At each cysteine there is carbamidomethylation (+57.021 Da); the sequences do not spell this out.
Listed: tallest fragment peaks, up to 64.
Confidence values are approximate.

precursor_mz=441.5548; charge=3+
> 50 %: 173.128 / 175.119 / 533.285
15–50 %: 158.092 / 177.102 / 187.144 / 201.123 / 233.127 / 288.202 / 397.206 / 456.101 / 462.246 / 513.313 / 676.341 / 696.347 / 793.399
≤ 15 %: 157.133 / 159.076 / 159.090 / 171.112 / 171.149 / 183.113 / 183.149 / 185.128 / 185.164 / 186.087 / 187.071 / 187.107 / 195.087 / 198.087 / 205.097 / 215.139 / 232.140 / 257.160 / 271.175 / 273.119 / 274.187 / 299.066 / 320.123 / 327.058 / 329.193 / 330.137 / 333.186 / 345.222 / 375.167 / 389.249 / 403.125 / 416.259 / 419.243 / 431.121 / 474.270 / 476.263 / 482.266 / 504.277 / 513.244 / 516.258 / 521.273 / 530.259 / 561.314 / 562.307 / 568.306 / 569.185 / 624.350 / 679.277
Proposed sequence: SLGSANPYNMIR, near certain
Mods: none
Chemical formula: C56H91N17O18S
Calculated monoisotopic mass: 1321.6449 Da
Precursor mass error: -1.7 ppm
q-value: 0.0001
Protein match: Small ribosomal subunit protein uS5 (rpsE, Q5LW41)
Position in protein: 138-149
Organism: Ruegeria pomeroyi
Precursor neutral mass: 1321.643 Da
Residues whose order the peaks leave open: S1-L2, G3-N6
Fragment assignments: 175.119 (y1) | 288.202 (y2) | 419.243 (y3) | 533.285 (y4) | 696.347 (y5) | 793.399 (y6) | 397.206 (y6²⁺) | 201.123 (b2) | 530.259 (b6) | 158.092 (y1-NH3) | 271.175 (y2-NH3) | 516.258 (y4-NH3) | 183.113 (b2-H2O) | 173.128 (a2) | 159.076 (internal-SA) | 171.112 (internal-LG) | 186.087 (internal-AN) | 273.119 (internal-SAN) | 375.167 (internal-NPY)

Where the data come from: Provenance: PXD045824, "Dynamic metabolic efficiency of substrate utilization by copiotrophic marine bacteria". The study's record names Alteromonas macleodii and Ruegeria pomeroyi DSS-3. Conditions of this sample: strain: DSS-3; material: cells; medium: acetate. Proteins were subjected to digestion with trypsin. Spectra from Orbitrap Fusion.